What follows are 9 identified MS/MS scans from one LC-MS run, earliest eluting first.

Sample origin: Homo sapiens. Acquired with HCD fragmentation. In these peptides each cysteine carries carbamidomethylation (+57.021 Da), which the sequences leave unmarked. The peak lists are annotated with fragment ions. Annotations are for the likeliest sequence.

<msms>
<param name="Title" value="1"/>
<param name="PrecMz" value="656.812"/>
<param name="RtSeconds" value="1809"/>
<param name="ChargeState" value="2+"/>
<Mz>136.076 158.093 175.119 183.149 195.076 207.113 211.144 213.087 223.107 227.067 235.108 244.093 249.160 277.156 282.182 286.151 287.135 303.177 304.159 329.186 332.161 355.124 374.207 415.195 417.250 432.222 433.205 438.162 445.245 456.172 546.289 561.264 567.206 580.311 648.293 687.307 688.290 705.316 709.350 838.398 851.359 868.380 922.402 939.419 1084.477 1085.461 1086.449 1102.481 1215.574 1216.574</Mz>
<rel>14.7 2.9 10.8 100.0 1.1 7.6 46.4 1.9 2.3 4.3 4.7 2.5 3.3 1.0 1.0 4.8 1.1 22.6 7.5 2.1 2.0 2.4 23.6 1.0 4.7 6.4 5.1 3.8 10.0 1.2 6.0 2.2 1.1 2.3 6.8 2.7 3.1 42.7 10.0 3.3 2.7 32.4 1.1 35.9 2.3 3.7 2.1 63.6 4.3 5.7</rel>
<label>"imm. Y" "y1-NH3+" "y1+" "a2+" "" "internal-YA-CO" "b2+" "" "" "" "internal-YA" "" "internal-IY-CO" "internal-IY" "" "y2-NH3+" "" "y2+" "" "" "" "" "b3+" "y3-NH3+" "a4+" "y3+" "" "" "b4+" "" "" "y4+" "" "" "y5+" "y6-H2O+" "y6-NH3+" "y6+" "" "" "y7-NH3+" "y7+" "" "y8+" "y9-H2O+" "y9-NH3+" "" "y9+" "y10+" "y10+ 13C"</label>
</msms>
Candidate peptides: {"PIYAYGSEEQR": 0.99}
Modified residues: none | Monoisotopic mass: 1311.6095 Da | Protein match: Glutaryl-CoA dehydrogenase, mitochondrial (GCDH, Q92947)

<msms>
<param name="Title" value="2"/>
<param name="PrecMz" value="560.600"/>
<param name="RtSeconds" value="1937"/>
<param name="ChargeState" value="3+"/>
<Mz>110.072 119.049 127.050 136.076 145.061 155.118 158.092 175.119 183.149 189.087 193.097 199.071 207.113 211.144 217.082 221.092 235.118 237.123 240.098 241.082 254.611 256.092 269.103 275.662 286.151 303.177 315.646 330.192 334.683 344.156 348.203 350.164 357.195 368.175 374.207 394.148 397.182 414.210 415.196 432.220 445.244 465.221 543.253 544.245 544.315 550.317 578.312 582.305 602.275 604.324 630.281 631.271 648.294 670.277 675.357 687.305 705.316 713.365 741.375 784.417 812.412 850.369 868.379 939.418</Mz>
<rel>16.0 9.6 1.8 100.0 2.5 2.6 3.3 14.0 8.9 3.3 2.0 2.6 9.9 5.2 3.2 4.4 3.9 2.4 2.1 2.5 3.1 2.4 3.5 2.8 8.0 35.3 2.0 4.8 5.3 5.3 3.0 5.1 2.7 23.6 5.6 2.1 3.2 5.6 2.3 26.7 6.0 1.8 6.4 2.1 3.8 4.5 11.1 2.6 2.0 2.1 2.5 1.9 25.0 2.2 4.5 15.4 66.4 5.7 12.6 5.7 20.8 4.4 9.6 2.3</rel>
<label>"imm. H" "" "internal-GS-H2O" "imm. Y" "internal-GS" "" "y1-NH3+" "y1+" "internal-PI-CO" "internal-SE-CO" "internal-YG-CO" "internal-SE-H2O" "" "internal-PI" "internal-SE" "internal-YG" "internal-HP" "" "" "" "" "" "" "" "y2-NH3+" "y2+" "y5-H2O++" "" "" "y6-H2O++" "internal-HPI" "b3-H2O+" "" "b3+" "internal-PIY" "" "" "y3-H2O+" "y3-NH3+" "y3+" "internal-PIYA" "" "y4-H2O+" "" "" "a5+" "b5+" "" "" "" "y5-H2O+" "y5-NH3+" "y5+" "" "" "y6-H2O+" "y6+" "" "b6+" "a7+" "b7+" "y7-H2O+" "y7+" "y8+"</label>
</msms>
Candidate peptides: {"VMHPIYAYGSEEQR": 0.99}
Modified residues: none | Monoisotopic mass: 1678.7773 Da | Protein match: Glutaryl-CoA dehydrogenase, mitochondrial (GCDH, Q92947)

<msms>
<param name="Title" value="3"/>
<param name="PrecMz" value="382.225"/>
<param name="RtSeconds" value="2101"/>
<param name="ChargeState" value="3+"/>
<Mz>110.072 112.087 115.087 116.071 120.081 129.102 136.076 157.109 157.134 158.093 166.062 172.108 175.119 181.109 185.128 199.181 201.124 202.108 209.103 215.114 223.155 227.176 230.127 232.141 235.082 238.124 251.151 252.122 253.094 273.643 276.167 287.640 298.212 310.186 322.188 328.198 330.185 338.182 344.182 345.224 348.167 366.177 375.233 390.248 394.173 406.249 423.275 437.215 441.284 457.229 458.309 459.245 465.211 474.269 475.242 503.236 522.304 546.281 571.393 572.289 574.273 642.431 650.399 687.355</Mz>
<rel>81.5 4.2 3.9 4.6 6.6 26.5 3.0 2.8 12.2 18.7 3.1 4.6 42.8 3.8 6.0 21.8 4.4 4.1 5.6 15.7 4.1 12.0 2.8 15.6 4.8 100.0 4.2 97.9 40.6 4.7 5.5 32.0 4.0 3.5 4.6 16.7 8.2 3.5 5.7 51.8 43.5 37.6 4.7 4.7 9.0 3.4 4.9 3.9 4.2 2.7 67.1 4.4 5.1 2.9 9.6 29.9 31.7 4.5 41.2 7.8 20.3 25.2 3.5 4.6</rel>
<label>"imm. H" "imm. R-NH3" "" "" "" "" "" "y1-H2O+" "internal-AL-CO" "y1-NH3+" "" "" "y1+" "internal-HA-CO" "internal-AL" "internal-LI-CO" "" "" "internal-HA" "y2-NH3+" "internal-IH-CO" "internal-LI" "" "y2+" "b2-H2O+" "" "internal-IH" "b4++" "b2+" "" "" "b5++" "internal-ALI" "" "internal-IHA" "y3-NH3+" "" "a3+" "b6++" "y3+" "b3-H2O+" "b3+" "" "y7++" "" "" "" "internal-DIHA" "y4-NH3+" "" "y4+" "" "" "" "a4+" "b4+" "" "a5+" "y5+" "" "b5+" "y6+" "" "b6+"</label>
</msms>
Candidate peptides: {"HDIHALILGR": 0.99}
Modified residues: none | Monoisotopic mass: 1143.6513 Da | Protein match: Glutaryl-CoA dehydrogenase, mitochondrial (GCDH, Q92947)

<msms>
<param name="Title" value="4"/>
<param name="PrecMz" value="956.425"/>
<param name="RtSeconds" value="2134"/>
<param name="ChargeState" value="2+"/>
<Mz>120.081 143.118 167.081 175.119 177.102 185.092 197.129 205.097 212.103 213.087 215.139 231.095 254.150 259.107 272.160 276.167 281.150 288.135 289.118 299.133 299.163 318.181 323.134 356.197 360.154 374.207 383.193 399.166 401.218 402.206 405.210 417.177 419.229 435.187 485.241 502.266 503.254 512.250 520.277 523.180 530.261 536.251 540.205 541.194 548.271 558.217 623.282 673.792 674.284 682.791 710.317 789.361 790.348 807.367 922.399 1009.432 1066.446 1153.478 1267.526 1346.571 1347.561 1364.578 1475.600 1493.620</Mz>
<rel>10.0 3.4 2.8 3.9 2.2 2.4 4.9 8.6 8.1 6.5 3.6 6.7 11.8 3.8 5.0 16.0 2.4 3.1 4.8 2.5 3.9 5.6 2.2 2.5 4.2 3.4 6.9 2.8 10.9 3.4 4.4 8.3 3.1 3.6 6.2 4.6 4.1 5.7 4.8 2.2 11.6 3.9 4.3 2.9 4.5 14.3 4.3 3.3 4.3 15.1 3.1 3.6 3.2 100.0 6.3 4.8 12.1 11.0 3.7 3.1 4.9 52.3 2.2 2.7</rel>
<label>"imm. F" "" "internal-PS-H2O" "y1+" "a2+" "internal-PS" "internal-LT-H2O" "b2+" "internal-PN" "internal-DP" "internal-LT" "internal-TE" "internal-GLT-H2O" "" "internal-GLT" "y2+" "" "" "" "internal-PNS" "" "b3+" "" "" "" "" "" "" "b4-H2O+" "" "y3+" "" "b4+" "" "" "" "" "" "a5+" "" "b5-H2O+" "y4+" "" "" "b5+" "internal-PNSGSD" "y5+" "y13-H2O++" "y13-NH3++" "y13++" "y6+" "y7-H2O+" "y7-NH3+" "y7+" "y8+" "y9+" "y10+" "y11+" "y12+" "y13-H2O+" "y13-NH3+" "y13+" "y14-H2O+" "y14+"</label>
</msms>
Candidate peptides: {"FGLTEPNSGSDPSSMETR": 0.99}
Modified residues: none | Monoisotopic mass: 1910.8316 Da | Protein match: Glutaryl-CoA dehydrogenase, mitochondrial (GCDH, Q92947)

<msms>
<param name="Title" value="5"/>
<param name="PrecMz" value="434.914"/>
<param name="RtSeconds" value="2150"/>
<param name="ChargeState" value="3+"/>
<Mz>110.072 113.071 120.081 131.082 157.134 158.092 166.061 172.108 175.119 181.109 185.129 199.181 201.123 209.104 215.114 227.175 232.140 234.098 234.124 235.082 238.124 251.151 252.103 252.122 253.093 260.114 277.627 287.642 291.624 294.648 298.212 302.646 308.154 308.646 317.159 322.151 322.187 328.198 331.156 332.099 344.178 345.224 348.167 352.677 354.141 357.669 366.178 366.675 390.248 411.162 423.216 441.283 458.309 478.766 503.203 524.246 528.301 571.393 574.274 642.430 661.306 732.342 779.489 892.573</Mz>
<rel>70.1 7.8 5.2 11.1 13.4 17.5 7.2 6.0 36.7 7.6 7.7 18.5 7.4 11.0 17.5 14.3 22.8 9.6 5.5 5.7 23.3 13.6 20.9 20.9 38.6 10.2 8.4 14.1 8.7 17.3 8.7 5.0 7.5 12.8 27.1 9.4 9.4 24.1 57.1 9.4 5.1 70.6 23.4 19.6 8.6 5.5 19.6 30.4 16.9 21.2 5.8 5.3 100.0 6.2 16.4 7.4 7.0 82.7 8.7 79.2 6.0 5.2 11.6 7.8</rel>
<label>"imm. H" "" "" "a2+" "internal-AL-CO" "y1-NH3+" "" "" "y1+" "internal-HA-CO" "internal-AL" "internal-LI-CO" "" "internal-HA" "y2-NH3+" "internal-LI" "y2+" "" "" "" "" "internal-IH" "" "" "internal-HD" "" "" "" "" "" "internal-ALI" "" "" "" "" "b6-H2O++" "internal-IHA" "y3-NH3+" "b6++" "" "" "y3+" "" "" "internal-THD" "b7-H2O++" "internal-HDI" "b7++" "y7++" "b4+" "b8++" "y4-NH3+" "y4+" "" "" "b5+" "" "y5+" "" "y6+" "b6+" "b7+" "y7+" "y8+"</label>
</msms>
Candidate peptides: {"GTHDIHALILGR": 0.99}
Modified residues: none | Monoisotopic mass: 1301.7204 Da | Protein match: Glutaryl-CoA dehydrogenase, mitochondrial (GCDH, Q92947)

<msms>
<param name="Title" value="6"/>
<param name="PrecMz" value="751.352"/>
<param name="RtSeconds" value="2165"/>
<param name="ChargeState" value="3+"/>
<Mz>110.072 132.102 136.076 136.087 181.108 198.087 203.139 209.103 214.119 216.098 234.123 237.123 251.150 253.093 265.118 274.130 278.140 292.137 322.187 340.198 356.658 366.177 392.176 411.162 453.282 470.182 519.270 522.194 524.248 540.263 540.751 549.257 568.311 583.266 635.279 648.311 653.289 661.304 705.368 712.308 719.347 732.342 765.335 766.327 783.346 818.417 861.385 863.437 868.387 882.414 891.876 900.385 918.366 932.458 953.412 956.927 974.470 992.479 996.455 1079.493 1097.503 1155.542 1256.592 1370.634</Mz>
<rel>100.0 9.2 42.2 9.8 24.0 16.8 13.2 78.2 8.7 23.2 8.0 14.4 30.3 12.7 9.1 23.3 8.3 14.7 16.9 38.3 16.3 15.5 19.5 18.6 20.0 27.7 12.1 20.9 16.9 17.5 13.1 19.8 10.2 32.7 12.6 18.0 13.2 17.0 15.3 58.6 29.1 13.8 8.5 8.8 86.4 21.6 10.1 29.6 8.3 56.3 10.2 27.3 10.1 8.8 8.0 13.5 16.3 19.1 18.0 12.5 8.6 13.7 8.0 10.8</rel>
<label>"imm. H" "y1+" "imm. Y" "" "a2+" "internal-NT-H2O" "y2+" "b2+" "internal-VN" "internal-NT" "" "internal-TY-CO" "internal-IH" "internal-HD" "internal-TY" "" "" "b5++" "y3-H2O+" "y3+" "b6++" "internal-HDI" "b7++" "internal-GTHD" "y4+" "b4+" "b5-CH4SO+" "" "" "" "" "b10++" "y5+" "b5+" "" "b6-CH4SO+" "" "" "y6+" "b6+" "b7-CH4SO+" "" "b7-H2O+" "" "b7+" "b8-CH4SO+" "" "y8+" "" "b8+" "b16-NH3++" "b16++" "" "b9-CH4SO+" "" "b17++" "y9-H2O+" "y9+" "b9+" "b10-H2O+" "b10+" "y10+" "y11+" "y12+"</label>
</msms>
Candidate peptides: {"HAM(ox)NLEAVNTYEGTHDIHAL": 0.99}
Modified residues: oxidation on M3 | Monoisotopic mass: 2251.0328 Da | Protein match: Glutaryl-CoA dehydrogenase, mitochondrial (GCDH, Q92947)

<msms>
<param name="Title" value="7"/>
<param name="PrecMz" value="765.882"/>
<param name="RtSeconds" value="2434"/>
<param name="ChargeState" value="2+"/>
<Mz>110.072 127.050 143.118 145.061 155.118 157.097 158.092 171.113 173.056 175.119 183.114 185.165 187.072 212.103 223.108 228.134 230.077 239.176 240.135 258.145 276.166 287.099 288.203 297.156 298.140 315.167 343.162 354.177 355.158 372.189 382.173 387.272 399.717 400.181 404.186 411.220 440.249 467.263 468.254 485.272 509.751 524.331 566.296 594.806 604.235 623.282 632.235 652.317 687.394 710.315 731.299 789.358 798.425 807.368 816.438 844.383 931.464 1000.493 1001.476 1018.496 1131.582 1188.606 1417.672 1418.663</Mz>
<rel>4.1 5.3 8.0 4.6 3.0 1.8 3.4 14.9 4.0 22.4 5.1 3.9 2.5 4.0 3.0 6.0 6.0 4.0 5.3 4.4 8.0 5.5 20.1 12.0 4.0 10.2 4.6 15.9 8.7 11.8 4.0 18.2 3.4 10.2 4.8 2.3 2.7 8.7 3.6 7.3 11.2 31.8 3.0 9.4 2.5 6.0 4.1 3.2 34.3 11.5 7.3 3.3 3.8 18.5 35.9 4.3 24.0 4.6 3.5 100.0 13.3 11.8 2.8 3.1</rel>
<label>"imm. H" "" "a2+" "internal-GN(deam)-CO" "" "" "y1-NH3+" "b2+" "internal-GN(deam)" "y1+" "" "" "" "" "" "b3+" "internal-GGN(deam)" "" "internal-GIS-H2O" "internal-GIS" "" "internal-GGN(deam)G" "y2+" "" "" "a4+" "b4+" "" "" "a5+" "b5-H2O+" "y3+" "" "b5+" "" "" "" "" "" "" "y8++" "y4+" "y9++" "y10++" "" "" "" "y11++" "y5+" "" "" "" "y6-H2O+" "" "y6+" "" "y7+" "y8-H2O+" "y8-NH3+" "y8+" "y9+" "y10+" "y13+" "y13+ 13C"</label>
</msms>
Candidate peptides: {"LGGN(deam)GISDEYHVIR": 0.99}
Modified residues: deamidation on N4 | Monoisotopic mass: 1529.7474 Da | Protein match: Glutaryl-CoA dehydrogenase, mitochondrial (GCDH, Q92947)

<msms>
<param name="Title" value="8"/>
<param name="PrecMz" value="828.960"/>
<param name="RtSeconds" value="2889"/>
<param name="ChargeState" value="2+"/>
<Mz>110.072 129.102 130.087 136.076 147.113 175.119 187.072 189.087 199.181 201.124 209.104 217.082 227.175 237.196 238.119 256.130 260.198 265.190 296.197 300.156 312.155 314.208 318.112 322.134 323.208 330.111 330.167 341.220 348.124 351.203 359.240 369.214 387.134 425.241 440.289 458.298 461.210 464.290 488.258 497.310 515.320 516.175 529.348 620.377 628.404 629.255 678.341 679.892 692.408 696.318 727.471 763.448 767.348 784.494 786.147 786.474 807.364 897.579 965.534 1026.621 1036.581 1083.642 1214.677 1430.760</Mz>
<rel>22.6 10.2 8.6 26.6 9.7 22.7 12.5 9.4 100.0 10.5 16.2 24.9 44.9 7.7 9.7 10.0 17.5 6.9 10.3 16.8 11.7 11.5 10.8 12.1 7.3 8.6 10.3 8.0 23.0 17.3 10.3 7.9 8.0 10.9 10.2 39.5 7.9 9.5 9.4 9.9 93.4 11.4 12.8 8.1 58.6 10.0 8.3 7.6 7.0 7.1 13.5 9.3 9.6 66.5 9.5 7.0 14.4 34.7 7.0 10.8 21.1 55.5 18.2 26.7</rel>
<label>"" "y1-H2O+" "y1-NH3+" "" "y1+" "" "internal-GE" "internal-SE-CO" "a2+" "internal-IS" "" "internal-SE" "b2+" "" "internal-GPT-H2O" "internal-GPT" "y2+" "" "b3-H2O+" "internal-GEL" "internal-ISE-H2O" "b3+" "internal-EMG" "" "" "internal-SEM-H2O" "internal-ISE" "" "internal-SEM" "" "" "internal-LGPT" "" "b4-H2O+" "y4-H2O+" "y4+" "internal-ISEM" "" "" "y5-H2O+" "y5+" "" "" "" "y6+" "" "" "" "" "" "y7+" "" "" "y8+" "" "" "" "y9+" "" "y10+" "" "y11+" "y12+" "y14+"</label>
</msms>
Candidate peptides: {"IISEMGELGVLGPTIK": 0.90}
Modified residues: none | Monoisotopic mass: 1655.9168 Da | Protein match: Glutaryl-CoA dehydrogenase, mitochondrial (GCDH, Q92947)

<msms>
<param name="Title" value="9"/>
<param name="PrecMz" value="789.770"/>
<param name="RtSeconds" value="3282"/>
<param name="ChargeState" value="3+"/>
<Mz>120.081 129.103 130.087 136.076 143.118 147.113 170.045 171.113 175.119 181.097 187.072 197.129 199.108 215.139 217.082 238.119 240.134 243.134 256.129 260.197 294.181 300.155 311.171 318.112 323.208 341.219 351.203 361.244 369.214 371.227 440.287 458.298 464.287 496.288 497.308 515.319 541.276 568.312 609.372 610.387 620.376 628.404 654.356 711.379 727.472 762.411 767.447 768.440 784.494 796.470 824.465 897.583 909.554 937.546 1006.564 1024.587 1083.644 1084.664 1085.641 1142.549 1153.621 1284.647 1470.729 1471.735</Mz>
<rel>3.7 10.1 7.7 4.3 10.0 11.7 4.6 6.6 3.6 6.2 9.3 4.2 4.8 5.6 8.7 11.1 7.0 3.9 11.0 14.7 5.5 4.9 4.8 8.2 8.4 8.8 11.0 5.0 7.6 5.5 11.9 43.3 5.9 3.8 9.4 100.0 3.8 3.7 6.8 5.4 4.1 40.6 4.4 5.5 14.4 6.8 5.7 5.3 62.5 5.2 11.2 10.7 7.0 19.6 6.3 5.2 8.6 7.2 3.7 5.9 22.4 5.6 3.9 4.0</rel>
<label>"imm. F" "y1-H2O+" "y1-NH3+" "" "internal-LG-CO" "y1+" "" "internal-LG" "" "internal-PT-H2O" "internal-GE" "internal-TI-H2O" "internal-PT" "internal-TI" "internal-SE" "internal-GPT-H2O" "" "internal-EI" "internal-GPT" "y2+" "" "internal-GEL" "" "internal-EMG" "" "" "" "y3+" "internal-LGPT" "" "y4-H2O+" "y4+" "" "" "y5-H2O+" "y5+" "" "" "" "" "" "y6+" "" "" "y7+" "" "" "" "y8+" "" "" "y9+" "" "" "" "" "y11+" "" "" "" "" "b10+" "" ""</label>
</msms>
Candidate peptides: {"(ac)-VFHREIISEMGELGVLGPTIK": 0.90}
Modified residues: acetylation on the N-terminus | Monoisotopic mass: 2366.2668 Da | Protein match: Glutaryl-CoA dehydrogenase, mitochondrial (GCDH, Q92947)